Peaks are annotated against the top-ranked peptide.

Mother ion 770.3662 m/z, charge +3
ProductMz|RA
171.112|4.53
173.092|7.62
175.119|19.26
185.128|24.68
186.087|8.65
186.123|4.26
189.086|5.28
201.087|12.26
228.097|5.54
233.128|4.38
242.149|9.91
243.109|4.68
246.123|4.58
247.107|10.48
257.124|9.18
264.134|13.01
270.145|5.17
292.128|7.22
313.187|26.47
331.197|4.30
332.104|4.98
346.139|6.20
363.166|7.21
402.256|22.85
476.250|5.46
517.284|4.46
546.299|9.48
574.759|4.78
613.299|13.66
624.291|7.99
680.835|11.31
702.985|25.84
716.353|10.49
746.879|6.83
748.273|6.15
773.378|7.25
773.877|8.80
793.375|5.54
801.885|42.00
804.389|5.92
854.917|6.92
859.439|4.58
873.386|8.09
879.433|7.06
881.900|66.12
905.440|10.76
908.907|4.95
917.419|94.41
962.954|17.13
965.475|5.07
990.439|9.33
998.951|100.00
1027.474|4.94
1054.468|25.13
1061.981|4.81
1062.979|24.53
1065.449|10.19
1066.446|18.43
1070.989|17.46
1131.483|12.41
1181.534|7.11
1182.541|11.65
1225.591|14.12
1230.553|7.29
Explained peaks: y1 = 175.119, b2 = 185.128, int. NA = 186.087, int. LQ = 242.149, int. GNA = 243.109, int. QY-CO = 264.134, int. QY = 292.128, b3 = 313.187, int. C(+57.02)GN = 332.104, int. QYA = 363.166, y3 = 402.256, b4 = 476.250, y4 = 517.284, y9(2+) = 574.759, y10(2+) = 624.291, y11(2+) = 680.835, y12(2+) = 716.353, y13(2+) = 773.378, y13(2+) iso1 = 773.877, y14-NH3(2+) = 793.375, y14(2+) = 801.885, y7 = 859.439, y15-NH3(2+) = 873.386, y15(2+) = 881.900, y16-NH3(2+) = 908.907, y16(2+) = 917.419, y17-NH3(2+) = 990.439, y17(2+) = 998.951, y18-NH3(2+) = 1054.468, y18(2+) = 1062.979, y9-NH3 = 1131.483, y10-NH3 = 1230.553
Best candidate: ALQYAC(+57.02)GNALVC(+57.02)ENVEDARR, high, 99%
PTMs: carbamidomethylation on C6 and carbamidomethylation on C12; Theoretical neutral mass: 2308.0688 Da; Precursor error: +3.4 ppm; Share of listed intensity explained: 68%; Cleavages seen: 14 of 19

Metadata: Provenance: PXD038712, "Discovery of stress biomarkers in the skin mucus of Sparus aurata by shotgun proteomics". Taxonomy: Sparus aurata. Sample details: material: skin mucus; treatment: hypoxia. The enzyme used for digestion was trypsin. Acquired on Q Exactive.